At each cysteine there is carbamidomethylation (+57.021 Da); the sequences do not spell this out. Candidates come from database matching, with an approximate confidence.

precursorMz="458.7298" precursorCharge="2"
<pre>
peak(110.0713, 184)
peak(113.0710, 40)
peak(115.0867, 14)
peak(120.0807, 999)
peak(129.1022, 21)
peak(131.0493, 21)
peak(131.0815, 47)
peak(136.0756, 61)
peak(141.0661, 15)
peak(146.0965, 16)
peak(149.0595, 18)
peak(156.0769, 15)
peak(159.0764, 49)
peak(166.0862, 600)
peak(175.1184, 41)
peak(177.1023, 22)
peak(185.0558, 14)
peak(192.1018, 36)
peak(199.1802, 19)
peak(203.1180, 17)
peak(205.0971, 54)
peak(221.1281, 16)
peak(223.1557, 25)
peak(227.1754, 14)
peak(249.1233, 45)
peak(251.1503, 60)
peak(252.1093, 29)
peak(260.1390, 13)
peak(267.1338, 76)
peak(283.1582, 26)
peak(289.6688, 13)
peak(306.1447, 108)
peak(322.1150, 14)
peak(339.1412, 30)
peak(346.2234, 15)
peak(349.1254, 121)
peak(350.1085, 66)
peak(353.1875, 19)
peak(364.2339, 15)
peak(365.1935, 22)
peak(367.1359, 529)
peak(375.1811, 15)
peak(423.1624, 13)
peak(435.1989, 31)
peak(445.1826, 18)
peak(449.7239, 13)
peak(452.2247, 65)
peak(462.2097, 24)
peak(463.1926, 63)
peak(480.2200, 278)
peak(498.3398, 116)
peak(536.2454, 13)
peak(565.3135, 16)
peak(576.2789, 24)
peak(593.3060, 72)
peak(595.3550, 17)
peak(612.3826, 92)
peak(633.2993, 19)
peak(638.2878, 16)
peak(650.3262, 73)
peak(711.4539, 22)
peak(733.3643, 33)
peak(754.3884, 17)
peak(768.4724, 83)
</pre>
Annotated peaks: 120.0807 = immonium F, 166.0862 = y1, 367.1359 = b3, 480.2200 = b4, 110.0713 = immonium H, 349.1254 = b3-H2O, 306.1447 = y3-H2O, 267.1338 = y2, 650.3262 = b6, 593.3060 = b5, 350.1085 = b3-NH3, 452.2247 = a4, 463.1926 = b4-NH3, 251.1503 = internal-HL, 159.0764 = internal-GT, 131.0815 = internal-GT-CO, 249.1233 = y2-H2O, 733.3643 = b7-H2O, 339.1412 = a3, 252.1093 = internal-NH, 223.1557 = internal-HL-CO, 576.2789 = b5-NH3, 462.2097 = b4-H2O, 365.1935 = internal-NHL, 633.2993 = b6-NH3, 199.1802 = internal-LL-CO, 141.0661 = internal-GT-H2O, 364.2339 = internal-HLL, 227.1754 = internal-LL, 449.7239 = prec-H2O^2+
Sequence: DNHLLGTF [0.98]
Chemical formula: C41H61N11O13
Theoretical neutral mass: 915.4450 Da
Precursor mass error: +0.0 ppm
Intensity explained: 79%
Backbone bonds with an ion: 5 of 7
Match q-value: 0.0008
Neutral mass: 915.445 Da
Order not fixed by the main ion series: D1-H3

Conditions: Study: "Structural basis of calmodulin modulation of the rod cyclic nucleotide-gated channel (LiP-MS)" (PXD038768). The biological source of the sample is Bos taurus. Proteins were subjected to digestion with trypsin. Peptides were fragmented with HCD and the spectra were recorded on Orbitrap Exploris 480.